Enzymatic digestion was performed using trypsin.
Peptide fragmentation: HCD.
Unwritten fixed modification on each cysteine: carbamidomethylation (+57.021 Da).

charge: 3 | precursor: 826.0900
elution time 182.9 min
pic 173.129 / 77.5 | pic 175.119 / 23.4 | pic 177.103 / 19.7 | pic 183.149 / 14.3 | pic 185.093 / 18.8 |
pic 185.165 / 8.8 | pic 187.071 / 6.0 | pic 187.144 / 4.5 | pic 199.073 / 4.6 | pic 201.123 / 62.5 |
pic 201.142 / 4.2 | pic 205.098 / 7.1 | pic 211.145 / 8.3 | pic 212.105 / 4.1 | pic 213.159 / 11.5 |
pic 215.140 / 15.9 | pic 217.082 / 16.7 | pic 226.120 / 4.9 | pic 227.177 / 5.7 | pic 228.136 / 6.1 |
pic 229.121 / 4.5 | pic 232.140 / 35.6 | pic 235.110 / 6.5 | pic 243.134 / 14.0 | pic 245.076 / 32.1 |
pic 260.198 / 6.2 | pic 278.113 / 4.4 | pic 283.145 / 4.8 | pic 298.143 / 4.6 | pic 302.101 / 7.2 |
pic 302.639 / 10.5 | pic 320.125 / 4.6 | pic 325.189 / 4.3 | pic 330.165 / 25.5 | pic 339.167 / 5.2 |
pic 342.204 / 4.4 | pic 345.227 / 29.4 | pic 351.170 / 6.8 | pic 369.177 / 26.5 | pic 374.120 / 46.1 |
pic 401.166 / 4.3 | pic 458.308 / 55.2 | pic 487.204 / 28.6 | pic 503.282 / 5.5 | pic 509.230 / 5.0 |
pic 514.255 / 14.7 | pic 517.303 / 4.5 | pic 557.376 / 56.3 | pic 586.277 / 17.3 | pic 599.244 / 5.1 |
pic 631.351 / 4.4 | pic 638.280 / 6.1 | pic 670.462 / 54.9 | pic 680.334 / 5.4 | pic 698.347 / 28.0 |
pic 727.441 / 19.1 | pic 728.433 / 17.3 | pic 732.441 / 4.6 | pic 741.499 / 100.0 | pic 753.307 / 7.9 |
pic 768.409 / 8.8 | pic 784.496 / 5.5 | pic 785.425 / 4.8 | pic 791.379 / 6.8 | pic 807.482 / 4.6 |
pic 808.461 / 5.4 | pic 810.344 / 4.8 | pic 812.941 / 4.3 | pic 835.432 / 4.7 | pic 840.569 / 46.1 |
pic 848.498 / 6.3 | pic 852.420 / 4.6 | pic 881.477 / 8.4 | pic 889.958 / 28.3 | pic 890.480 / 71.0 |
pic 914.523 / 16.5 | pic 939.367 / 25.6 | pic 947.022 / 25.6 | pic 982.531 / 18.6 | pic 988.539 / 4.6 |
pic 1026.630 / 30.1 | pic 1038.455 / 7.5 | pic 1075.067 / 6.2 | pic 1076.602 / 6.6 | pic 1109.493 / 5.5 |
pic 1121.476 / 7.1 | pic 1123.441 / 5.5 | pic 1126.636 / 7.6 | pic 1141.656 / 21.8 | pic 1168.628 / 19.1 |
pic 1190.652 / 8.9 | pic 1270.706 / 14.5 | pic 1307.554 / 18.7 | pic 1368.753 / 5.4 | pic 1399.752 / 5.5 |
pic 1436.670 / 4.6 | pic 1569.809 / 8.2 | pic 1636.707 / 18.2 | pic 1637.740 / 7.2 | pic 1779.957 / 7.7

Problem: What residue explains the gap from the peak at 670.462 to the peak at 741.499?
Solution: The two peaks differ by 71.037; this matches alanine (A), residue mass 71.037.

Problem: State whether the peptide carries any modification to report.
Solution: Nope.

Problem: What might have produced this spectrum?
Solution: SLEPSPSPGPQEEDGEVALVLLGR
Confidence: almost certain

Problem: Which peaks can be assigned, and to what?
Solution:
173.13: a2
175.12: y1
185.09: internal PS
185.17: internal LV-CO
187.07: internal GE
201.12: b2
213.16: internal LV
215.14: internal LE-CO
217.08: internal ED-CO
226.12: internal PQ
227.18: internal LL
232.14: y2
243.13: internal LE
245.08: internal ED
302.10: internal EDG
330.17: b3
339.17: internal PSPG
345.23: y3
369.18: internal PSPS
374.12: internal EED
401.17: internal DGEV
458.31: y4
514.26: b5
557.38: y5
638.28: internal PGPQEE
670.46: y6
680.33: b7-H2O
698.35: b7
741.50: y7
812.94: y15++
840.57: y8
852.42: b9
889.96: y17++
1026.63: y10
1141.66: y11
1270.71: y12
1399.75: y13
1636.71: b16